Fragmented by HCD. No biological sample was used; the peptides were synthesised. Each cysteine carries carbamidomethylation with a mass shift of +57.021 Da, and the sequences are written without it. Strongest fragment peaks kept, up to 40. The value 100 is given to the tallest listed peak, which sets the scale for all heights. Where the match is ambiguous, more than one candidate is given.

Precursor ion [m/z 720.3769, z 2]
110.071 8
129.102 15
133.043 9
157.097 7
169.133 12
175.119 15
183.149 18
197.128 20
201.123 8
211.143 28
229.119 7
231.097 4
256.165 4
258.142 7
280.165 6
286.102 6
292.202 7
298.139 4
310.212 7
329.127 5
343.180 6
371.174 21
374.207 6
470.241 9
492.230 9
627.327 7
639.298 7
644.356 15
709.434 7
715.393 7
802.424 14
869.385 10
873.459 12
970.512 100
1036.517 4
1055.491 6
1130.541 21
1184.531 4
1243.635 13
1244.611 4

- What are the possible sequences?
    VPLCPASAPMLQR (0.99)

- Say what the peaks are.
  970.512	y9
211.143	internal PL
1130.541	y10
371.174	internal PLC
197.128	b2
183.149	internal PL-CO
644.356	y5
175.119	y1
802.424	y7
1243.635	y11
169.133	a2
873.459	y8
133.043	Imm-C(cam)
470.241	b4
627.327	y5-NH3
310.212	b3
715.393	y6
292.202	b3-H2O
329.127	internal CPA

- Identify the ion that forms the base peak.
  The peak at m/z 970.512 belongs to y9, i.e. the last 9 residues (PASAPMLQR), charge 1+.

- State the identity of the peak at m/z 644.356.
  The peak at m/z 644.356 comes from y5, that is, the last 5 residues (PMLQR), charge 1+.

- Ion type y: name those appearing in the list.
  y1, y5, y6, y7, y8, y9, y10 and y11.

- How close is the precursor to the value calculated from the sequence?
  Calculation gives m/z 720.3785, hence an error of -2.2 ppm.